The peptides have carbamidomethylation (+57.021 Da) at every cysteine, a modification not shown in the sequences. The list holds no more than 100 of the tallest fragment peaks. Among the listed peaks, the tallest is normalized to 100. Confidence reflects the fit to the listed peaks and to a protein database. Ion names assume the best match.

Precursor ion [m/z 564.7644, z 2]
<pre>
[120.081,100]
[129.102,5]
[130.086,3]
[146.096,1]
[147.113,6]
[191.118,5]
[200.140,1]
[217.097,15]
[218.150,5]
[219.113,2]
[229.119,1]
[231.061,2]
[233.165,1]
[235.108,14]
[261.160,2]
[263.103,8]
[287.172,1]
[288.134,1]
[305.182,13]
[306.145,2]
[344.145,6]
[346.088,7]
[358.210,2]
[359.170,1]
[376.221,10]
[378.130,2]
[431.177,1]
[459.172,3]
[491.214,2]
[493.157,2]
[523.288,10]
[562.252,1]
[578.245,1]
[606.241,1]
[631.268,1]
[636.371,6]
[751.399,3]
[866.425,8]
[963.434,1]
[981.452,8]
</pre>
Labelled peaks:
120.081 → Imm-F
129.102 → y1-H2O
130.086 → y1-NH3
147.113 → y1
191.118 → int. FA-CO
200.140 → y2-H2O
218.150 → y2
219.113 → int. FA
229.119 → int. DL
231.061 → int. DD
233.165 → int. LF-CO
235.108 → a2
261.160 → int. LF
263.103 → b2
287.172 → y3-H2O
288.134 → int. FAS-H2O
305.182 → y3
306.145 → int. FAS
344.145 → int. DDL
346.088 → int. DDD
358.210 → y4-H2O
376.221 → y4
378.130 → b3
459.172 → int. DDDL
491.214 → int. DDLF
493.157 → b4
523.288 → y5
578.245 → a5
606.241 → b5
636.371 → y6
751.399 → y7
866.425 → y8
963.434 → y9-H2O
981.452 → y9
Best hit: FDDDLFASAK (very strong)
Mods: none; Theoretical neutral mass: 1127.5135 Da; Precursor error: +0.7 ppm

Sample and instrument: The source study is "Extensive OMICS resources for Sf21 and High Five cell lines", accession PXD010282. The study covers Spodoptera frugiperda and Trichoplusia ni. Experimental condition: strain: Sf21; material: cells; extract: tryptic peptides, high pH reversed-phase prefractionated; method: MaxQuant Andromeda peak list, HCD FTMS. Proteins were digested with trypsin. The software merged each recognised isotope cluster into one peak at charge 1.